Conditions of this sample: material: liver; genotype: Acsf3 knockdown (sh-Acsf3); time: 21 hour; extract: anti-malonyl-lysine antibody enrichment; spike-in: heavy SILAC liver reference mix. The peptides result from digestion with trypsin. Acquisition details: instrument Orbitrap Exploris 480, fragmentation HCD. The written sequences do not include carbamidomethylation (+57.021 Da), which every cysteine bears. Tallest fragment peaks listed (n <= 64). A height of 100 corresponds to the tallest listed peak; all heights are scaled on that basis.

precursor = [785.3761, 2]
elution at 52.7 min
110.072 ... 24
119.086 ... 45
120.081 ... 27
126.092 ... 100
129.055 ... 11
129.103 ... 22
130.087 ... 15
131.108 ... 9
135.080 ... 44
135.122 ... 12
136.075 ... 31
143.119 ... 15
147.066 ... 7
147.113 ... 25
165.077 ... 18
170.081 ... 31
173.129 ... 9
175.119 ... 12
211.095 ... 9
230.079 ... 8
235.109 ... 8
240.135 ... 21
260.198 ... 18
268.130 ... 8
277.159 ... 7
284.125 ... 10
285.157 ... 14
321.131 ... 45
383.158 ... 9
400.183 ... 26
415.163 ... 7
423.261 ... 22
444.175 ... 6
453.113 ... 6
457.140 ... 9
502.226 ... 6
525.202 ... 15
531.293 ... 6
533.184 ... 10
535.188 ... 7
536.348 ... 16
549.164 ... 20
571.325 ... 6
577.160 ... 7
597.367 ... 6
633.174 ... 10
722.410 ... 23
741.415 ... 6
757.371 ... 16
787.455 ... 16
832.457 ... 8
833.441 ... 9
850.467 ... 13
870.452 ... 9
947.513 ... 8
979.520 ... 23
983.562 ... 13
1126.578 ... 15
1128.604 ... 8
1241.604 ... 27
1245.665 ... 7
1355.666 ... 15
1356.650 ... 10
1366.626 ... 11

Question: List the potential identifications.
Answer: K[Malonyl]NDFEQGELYLK (confident)

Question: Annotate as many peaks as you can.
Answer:
147.113: y1
260.198: y2
423.261: y3
536.348: y4
722.410: y6
850.467: y7
979.520: y8
1126.578: y9
1241.604: y10
1355.666: y11
444.175: b3
129.103: y1-H2O
130.087: y1-NH3
832.457: y7-H2O
833.441: y7-NH3
120.081: immonium F
136.075: immonium Y